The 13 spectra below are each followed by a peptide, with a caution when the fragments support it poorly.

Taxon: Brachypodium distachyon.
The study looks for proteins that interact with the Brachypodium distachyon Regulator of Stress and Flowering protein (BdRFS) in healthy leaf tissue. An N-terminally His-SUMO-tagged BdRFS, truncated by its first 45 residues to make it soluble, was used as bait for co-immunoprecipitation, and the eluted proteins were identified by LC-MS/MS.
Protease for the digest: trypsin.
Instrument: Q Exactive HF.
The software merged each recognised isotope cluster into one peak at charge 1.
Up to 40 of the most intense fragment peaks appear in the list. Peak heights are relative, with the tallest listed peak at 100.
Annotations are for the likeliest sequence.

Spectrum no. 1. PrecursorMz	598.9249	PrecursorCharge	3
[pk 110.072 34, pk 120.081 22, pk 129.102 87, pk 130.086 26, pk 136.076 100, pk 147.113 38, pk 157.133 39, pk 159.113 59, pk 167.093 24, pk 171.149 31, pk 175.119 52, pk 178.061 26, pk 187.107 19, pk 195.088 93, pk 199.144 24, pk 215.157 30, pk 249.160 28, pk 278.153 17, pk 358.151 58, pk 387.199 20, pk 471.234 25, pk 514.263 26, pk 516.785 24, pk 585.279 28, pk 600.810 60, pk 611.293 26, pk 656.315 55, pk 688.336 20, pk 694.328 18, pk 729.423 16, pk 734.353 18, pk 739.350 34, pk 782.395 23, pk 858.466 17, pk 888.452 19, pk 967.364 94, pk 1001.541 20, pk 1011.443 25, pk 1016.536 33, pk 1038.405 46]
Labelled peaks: 136.076 is Imm-Y, 967.364 is y8, 195.088 is b2, 129.102 is y1-H2O, 358.151 is b3, 656.315 is b6, 1038.405 is y9, 147.113 is y1, 739.350 is b7-H2O, 110.072 is Imm-H, 585.279 is b5, 130.086 is y1-NH3, 471.234 is b4, 167.093 is a2, 278.153 is y2
Sequences that fit:
  GHYLNATAGT[Dehydrated]C[Carbamidomethyl]EEMMK 0.45
  GHYLNATAGTC[Carbamidomethyl]E[Dehydrated]EMMK 0.20
  GHYLNATAGTC[Carbamidomethyl]EE[Dehydrated]MMK 0.20

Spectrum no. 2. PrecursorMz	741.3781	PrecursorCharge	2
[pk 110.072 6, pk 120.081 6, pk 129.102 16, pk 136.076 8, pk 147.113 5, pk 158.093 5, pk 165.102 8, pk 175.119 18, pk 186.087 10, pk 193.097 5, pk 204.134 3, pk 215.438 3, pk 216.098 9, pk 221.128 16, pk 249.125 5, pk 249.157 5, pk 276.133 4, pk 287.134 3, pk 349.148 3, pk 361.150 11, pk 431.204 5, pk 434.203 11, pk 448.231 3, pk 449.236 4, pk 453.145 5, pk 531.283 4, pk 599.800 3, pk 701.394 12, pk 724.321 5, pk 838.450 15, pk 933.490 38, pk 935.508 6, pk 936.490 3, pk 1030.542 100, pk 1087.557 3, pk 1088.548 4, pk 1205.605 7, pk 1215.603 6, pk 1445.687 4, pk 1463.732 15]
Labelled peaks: 1030.542 is y9-H2O, 175.119 is y1, 221.128 is a2, 838.450 is y7, 701.394 is y6, 434.203 is b4, 186.087 is int. QG, 110.072 is Imm-H, 935.508 is y8, 120.081 is Imm-F, 249.125 is b2, 158.093 is y1-NH3, 531.283 is y4, 276.133 is int. FQ, 1088.548 is y10-NH3, 287.134 is y2-NH3, 1087.557 is y10-H2O
Sequences that fit:
  TFQGP[Oxidation]PHGIQVER 0.75

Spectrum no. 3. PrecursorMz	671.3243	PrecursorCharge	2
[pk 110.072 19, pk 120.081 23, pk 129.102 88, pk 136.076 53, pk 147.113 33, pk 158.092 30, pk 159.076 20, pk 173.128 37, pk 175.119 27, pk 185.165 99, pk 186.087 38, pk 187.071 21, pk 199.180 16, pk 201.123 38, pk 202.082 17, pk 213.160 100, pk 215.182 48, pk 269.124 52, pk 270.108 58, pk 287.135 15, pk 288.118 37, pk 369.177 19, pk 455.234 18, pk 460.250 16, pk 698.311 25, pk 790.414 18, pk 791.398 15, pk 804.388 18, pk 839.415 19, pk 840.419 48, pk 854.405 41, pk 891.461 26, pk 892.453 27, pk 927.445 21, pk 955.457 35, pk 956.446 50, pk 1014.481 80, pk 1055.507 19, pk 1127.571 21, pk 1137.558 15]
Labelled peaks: 129.102 is y1-H2O, 270.108 is b3-H2O, 854.405 is y7, 288.118 is b3, 955.457 is y8, 147.113 is y1, 891.461 is y8-CH4SO, 698.311 is y5, 120.081 is Imm-F, 187.071 is b2, 159.076 is a2, 369.177 is b4-H2O, 790.414 is y7-CH4SO, 1137.558 is y10-H2O
Sequences that fit:
  N[Deamidated]ATVTGVEM[Oxidation]FQK 0.30

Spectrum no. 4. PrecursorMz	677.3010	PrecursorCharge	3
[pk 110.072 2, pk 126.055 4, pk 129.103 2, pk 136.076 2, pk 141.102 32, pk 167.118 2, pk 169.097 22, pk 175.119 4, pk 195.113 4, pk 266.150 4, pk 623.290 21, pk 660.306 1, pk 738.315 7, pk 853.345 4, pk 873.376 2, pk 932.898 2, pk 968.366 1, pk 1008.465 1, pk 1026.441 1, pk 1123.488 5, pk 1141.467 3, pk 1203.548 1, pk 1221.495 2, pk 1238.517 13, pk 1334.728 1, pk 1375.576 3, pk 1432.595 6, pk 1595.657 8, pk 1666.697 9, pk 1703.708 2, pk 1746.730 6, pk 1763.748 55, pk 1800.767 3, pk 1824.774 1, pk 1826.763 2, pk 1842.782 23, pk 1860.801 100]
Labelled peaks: 1860.801 is y19, 1763.748 is y18, 141.102 is a2, 1842.782 is y19-H2O, 169.097 is b2, 623.290 is y7, 1238.517 is y13, 1666.697 is y17, 1595.657 is y16, 738.315 is y8, 1746.730 is y18-NH3, 1432.595 is y15, 853.345 is y9, 266.150 is b3, 195.113 is int. PP, 175.119 is y1, 1375.576 is y14, 110.072 is Imm-H, 1221.495 is y13-NH3, 873.376 is y18-H2O 2+, 167.118 is int. PP-CO, 136.076 is Imm-Y, 968.366 is y10
Sequences that fit:
  APPPAYGHGGRDDDGGYGGGR picked at isotope +1 0.99
PTMs: none

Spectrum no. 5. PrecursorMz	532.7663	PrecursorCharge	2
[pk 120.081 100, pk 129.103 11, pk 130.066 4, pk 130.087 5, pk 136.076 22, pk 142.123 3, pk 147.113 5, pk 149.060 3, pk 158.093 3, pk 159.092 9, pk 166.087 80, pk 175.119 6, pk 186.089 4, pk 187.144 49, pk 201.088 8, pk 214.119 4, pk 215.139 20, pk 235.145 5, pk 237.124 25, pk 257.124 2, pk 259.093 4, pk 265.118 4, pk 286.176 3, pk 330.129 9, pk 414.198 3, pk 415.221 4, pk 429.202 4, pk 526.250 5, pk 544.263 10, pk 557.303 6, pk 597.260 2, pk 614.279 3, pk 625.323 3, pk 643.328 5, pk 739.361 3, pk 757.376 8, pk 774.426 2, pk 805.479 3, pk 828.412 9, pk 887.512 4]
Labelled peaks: 120.081 is Imm-F, 166.087 is y1, 187.144 is a2, 237.124 is y2, 215.139 is b2, 544.263 is b5, 330.129 is int. AEE, 828.412 is b8, 201.088 is int. AE, 757.376 is b7, 643.328 is b6, 526.250 is b5-H2O, 415.221 is b4, 186.089 is int. NA, 259.093 is int. EE, 214.119 is int. VN, 429.202 is int. AEEV, 158.093 is int. NA-CO, 286.176 is b3, 739.361 is b7-H2O, 625.323 is b6-H2O, 414.198 is int. EVNA, 257.124 is int. NAA
Sequences that fit:
  TLAEEVNAAF 0.99
PTMs: none

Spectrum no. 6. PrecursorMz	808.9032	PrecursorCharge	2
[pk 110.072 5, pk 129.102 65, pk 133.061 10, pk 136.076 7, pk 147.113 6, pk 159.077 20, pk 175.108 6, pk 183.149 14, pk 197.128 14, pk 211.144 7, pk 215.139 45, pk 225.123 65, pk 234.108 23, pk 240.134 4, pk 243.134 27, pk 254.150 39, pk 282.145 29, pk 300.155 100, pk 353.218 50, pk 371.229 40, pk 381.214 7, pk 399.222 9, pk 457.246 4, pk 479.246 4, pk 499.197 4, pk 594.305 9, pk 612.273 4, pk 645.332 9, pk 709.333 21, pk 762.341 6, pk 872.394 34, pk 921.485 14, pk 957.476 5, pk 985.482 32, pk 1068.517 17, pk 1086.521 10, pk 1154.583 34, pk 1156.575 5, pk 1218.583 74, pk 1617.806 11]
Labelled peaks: 300.155 is b3, 1218.583 is y11, 225.123 is b2-H2O, 215.139 is a2, 371.229 is a4, 254.150 is int. GVP, 1154.583 is y11-CH4SO, 282.145 is b3-H2O, 243.134 is b2, 234.108 is y3, 709.333 is int. PIVM[Oxidation]HD, 159.077 is int. TG, 183.149 is int. PI-CO, 197.128 is int. VP, 133.061 is y2, 399.222 is b4, 594.305 is int. PIVM[Oxidation]H, 136.076 is Imm-Y, 381.214 is b4-H2O, 211.144 is int. PI, 762.341 is y7, 110.072 is Imm-H, 457.246 is int. PIVM[Oxidation], 499.197 is int. VM[Oxidation]HD
Sequences that fit:
  ELGVPIVM[Oxidation]HDYLTGG 0.90
PTMs: oxidation on M8

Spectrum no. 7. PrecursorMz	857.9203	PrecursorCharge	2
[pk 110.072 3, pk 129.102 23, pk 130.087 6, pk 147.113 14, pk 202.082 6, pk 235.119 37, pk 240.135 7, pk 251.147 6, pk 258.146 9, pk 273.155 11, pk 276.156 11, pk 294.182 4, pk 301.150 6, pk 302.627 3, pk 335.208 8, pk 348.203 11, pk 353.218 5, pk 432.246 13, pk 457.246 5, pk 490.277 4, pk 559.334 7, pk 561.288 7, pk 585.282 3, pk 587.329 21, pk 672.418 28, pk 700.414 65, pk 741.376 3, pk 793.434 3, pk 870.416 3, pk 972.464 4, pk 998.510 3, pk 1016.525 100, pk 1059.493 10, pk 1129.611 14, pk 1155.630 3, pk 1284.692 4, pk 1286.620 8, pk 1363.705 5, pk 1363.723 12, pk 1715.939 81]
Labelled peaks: 129.102 is y1-H2O, 147.113 is y1, 273.155 is a4, 1059.493 is y9, 1286.620 is y12, 130.087 is y1-NH3, 202.082 is b3, 301.150 is b4, 457.246 is y3, 294.182 is y2, 972.464 is y8
Sequences that fit:
  SGGVQGGISN[Deamidated]GETIYFK 0.80

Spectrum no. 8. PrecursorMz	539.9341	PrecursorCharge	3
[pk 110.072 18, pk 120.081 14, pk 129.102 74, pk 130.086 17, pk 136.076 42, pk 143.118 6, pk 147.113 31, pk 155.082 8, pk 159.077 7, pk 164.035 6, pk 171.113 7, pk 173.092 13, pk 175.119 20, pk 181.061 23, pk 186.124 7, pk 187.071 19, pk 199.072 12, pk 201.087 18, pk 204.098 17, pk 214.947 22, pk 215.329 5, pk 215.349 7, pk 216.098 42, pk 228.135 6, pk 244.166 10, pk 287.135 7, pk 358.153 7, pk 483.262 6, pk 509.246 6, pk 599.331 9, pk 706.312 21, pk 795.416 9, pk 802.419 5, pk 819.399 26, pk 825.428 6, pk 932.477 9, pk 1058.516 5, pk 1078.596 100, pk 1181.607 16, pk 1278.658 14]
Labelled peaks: 136.076 is Imm-Y, 216.098 is b2, 187.071 is y2-NH3, 110.072 is Imm-H, 204.098 is y2, 199.072 is b2-NH3, 358.153 is int. GHY, 287.135 is b3, 802.419 is y7
Sequences that fit:
  SQAETGEIKGHYLNA 0.85
PTMs: none

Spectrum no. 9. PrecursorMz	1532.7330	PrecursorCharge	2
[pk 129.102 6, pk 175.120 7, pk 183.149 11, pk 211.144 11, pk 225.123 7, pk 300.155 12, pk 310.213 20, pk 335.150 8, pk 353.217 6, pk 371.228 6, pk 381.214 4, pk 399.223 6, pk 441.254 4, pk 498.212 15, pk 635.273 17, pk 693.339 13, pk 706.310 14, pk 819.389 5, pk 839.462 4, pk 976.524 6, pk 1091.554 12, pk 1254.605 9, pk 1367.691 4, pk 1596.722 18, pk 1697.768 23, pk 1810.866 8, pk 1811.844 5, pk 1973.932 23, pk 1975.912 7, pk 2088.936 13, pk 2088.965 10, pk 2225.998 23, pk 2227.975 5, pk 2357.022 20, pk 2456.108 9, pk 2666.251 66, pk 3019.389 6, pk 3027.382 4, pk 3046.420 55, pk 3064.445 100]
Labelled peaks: 3064.445 is precursor, 2666.251 is y23, 1973.932 is y17, 2225.998 is y19, 1697.768 is y15, 2357.022 is y20, 310.213 is int. VPI, 1596.722 is y14, 635.273 is y4, 498.212 is y3, 706.310 is y5, 693.339 is int. PIVMHD, 2088.936 is y18, 300.155 is b3, 1091.554 is b10, 183.149 is int. PI-CO, 211.144 is int. PI, 2456.108 is y21, 1254.605 is b11, 335.150 is y2, 1810.866 is y16, 175.120 is y1, 225.123 is b2-H2O, 976.524 is b9, 399.223 is b4, 371.228 is a4, 819.389 is y6, 839.462 is b8, 1367.691 is b12, 441.254 is int. PIVM, 381.214 is b4-H2O
Sequences that fit:
  ELGVPIVMHDYLTGGFTANT[Formyl]TLAHYC[Carbamidomethyl]R 0.30
  ELGVPIVMHDYLTGGFTANTT[Formyl]LAHYC[Carbamidomethyl]R 0.30
  ELGVPIVMHDYLTGGFT[Formyl]ANTTLAHYC[Carbamidomethyl]R 0.25

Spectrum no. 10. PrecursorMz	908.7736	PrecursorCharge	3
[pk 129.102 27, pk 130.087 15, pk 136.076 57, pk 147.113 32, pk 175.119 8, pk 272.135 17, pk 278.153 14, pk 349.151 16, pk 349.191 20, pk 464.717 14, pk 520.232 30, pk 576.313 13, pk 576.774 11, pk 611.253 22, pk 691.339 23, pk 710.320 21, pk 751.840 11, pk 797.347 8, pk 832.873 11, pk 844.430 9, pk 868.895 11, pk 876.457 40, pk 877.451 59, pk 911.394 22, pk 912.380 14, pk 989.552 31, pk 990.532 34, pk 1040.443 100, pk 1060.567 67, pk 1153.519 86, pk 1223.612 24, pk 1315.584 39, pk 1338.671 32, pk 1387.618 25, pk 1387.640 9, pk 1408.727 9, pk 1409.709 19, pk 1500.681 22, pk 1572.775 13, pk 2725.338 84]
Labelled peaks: 1060.567 is y10, 136.076 is Imm-Y, 876.457 is y8, 1315.584 is b11, 1338.671 is y12, 147.113 is y1, 989.552 is y9, 520.232 is b9 2+, 129.102 is y1-H2O, 691.339 is y6, 611.253 is b5, 911.394 is b8, 710.320 is b6, 349.191 is y3, 1409.709 is y13, 272.135 is b2, 130.087 is y1-NH3, 278.153 is y2, 576.313 is y5, 1572.775 is y14, 576.774 is b10 2+, 832.873 is b14 2+, 797.347 is b7
Sequences that fit:
  RDHSDVSNQLYAN[Deamidated]YAIGKDVQAMK 0.40
  RDHSDVSN[Deamidated]QLYANYAIGKDVQAMK 0.10

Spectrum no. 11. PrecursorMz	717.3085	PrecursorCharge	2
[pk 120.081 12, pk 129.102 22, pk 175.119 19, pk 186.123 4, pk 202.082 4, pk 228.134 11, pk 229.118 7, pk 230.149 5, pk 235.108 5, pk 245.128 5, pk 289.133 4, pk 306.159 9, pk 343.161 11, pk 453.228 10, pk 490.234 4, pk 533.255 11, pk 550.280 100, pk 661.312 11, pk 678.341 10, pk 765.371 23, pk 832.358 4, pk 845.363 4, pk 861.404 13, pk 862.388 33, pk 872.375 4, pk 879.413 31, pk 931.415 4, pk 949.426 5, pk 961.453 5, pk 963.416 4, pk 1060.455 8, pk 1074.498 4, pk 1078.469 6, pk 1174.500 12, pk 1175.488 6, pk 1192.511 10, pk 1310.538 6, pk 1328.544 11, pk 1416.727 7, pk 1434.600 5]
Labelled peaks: no ion series assigned
Sequences that fit: no reliable match

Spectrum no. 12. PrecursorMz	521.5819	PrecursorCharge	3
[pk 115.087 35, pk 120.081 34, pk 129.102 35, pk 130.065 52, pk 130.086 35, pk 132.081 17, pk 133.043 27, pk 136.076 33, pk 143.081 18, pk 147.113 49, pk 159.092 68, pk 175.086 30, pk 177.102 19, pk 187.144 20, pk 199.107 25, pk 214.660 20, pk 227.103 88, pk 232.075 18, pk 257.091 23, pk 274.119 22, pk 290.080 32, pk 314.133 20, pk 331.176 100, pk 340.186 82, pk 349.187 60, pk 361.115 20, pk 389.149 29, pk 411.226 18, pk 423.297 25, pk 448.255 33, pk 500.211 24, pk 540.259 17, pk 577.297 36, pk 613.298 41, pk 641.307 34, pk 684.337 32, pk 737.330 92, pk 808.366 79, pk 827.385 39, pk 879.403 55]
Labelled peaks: 331.176 is y2-H2O, 737.330 is y5, 227.103 is int. PE, 340.186 is int. PEL, 808.366 is y6, 159.092 is Imm-W, 349.187 is y2, 879.403 is y7, 147.113 is y1, 613.298 is b5, 577.297 is y4, 130.086 is y1-NH3, 115.087 is int. AA-CO, 129.102 is y1-H2O, 448.255 is y3, 684.337 is b6, 290.080 is int. C[Carbamidomethyl]E, 389.149 is int. C[Carbamidomethyl]EV, 133.043 is Imm-C(cam), 199.107 is int. PE-CO, 500.211 is b4, 274.119 is b2, 361.115 is int. AC[Carbamidomethyl]E, 314.133 is int. SPE, 232.075 is int. AC[Carbamidomethyl], 143.081 is int. AA, 411.226 is int. PELA
Sequences that fit:
  WSPELAAAC[Carbamidomethyl]EVW[Oxidation]K 0.90
PTMs: carbamidomethylation on C9 and oxidation on W12

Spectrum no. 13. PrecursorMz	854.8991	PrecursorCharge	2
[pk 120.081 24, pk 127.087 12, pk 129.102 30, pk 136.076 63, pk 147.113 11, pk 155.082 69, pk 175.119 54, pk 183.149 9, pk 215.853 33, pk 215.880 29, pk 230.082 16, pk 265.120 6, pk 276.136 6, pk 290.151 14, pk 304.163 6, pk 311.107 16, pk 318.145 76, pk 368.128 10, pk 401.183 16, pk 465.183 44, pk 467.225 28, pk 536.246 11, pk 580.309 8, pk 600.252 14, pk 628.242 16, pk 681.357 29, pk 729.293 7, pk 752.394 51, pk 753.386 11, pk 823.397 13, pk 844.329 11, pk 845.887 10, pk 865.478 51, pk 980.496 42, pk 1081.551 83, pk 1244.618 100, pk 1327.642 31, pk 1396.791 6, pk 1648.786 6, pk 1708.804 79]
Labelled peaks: 1244.618 is y10, 1081.551 is y9, 318.145 is b3, 155.082 is b2, 136.076 is Imm-Y, 175.119 is y1, 752.394 is y6, 865.478 is y7, 465.183 is b4, 980.496 is y8, 681.357 is y5, 467.225 is y3, 311.107 is int. YM[Oxidation], 401.183 is b4-CH4SO, 628.242 is b5, 290.151 is a3, 600.252 is a5, 127.087 is a2, 845.887 is precursor-H2O 2+, 368.128 is int. GYM[Oxidation], 580.309 is y4, 729.293 is b6, 304.163 is y2, 265.120 is int. YT
Sequences that fit:
  PGYM[Oxidation]YTDLATIYER 0.99
PTMs: oxidation on M4